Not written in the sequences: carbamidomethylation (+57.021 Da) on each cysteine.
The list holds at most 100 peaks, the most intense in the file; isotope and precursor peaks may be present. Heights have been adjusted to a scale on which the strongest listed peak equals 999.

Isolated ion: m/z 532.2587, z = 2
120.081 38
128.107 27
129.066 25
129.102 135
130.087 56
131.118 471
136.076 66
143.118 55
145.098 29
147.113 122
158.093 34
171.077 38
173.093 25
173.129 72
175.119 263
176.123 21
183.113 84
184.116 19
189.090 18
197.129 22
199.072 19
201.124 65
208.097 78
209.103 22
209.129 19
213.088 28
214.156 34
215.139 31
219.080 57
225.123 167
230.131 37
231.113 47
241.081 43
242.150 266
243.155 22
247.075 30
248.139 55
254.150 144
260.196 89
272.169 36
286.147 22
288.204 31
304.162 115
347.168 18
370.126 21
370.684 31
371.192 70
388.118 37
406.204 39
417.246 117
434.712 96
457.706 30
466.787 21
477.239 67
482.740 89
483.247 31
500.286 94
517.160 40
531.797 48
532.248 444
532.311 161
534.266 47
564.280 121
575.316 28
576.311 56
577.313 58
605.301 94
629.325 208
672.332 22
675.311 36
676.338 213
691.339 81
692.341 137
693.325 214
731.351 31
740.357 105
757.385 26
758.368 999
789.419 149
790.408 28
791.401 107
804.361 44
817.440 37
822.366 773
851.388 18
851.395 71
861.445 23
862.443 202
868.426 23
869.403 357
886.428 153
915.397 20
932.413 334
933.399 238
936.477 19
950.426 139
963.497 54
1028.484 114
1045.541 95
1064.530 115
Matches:
- LQEEM[Oxidation]LQ[Deamidated]R	secure
Calculated monoisotopic mass: 1062.5016 Da
Precursor mass error: +1.2 ppm
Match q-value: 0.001
Neutral mass: 1062.503 Da
Residues the ladder does not order: none
Identified fragments: y1-NH3+ at 158.093 | y1+ at 175.119 | y1+ iso1 at 176.123 | a2+ at 214.156 | b2-NH3+ at 225.123 | b2+ at 242.150 | b2+ iso1 at 243.155 | y2+ at 304.162 | y5++ at 347.168 | b3+ at 371.192 | y3+ at 417.246 | y4-CH4SO+ at 500.286 | y4+ at 564.280 | y5-CH4SO+ at 629.325 | y5-H2O+ at 675.311 | y5+ at 693.325 | y6-CH4SO+ at 758.368 | y6-H2O+ at 804.361 | y6+ at 822.366 | y7-CH4SO+ at 886.428 | y7-H2O+ at 932.413 | y7-NH3+ at 933.399 | y7+ at 950.426

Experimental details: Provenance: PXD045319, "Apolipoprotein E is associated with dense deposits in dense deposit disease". The sample was obtained from Homo sapiens. Sample details: material: laser-microdissected glomeruli (FFPE kidney biopsy). Digestion was done with trypsin.